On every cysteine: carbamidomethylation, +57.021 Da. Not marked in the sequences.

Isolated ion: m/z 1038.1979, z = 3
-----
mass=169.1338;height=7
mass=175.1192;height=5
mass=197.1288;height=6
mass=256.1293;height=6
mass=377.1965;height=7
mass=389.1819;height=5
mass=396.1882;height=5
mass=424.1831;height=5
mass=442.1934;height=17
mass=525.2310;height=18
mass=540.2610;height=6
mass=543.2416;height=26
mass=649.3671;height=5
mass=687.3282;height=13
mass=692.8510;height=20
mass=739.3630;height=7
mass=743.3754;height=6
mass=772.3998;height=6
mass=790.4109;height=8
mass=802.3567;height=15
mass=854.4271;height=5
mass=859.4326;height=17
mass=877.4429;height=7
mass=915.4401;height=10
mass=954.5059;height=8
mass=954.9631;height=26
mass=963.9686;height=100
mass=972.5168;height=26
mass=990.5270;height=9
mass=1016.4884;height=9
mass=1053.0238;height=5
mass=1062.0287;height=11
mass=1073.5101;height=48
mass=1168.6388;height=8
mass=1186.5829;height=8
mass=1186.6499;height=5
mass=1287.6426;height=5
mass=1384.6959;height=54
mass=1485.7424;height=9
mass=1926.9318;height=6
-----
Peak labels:
mz,ion
175.1192,y(1)
377.1965,y(3)
540.2610,y(4)
687.3282,y(5)
802.3567,y(6)
915.4401,y(7)
1016.4884,y(8)
1073.5101,y(9)
1287.6426,y(11)
1384.6959,y(12)
692.8510,y(12)++
1485.7424,y(13)
743.3754,y(13)++
1926.9318,y(18)
963.9686,y(18)++
1062.0287,y(20)++
790.4109,b(8)
877.4429,b(9)
990.5270,b(10)
1186.6499,b(12)
954.9631,y(18)-H2O++
1053.0238,y(20)-H2O++
772.3998,b(8)-H2O
859.4326,b(9)-H2O
972.5168,b(10)-H2O
1168.6388,b(12)-H2O
169.1338,internal-PV-CO
197.1288,internal-PV
256.1293,internal-PGT
442.1934,internal-PGTGE
543.2416,internal-PGTGET
Putative peptide: QALTASFASLPVPGTGETPTLGTLDFYMAR
Estimated confidence: 0.99
PTMs: none
Calculated monoisotopic mass: 3111.5587 Da
Explained intensity: 89%
Backbone bonds with an ion: 15 of 29
Protein: SWI/SNF-related matrix-associated actin-dependent regulator of chromatin subfamily E member 1-related (HMG20B, Q9P0W2)
Residues: 257-286
Neutral mass: 3111.572 Da

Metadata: The biological source of the sample is Homo sapiens. Experimental condition: strain: U2OS; material: cells; method: Q Exactive HF; fraction: F6. Digested with trypsin. Peptides were fragmented with HCD.